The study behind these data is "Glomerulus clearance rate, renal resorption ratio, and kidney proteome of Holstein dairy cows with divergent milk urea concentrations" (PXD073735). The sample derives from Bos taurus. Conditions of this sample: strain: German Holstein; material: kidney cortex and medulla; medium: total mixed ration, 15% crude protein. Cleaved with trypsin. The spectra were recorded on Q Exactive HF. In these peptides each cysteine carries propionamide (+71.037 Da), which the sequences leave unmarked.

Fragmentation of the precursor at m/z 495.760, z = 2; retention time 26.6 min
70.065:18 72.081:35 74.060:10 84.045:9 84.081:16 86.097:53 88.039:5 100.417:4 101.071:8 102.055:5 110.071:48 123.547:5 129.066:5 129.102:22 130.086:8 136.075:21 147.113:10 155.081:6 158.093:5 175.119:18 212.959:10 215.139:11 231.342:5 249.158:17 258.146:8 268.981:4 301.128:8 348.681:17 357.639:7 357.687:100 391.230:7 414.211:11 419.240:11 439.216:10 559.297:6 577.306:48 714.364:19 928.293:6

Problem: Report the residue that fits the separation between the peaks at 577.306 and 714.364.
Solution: For a gap of 137.058, the match is histidine (H), with residue mass 137.059.

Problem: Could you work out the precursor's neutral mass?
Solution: 989.505 Da; that is (m/z − 1.00728) times 2.

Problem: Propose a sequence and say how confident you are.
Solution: LYHGTPFR, probability 0.98

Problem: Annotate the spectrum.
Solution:
* 70.065 = immonium P
* 74.060 = immonium T
* 86.097 = immonium L/I
* 110.071 = immonium H
* 136.075 = immonium Y
* 158.093 = y1-NH3
* 175.119 = y1
* 249.158 = a2
* 301.128 = int. YH
* 348.681 = y6-H2O++
* 357.687 = y6++
* 414.211 = b3
* 419.240 = y3
* 439.216 = y7++
* 559.297 = y5-H2O
* 577.306 = y5
* 714.364 = y6

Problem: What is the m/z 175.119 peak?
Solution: m/z 175.119, ion y1, the last residue (R), charge 1+.

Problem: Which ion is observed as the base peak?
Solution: It is y6++ at m/z 357.687: the last 6 residues (HGTPFR), charge 2+.

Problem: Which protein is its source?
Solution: Guanidino acid hydrolase, mitochondrial (AGMAT, A0A3Q1N858), residues 208 to 215.

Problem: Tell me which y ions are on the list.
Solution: y1, y3, y5, y6 and y7.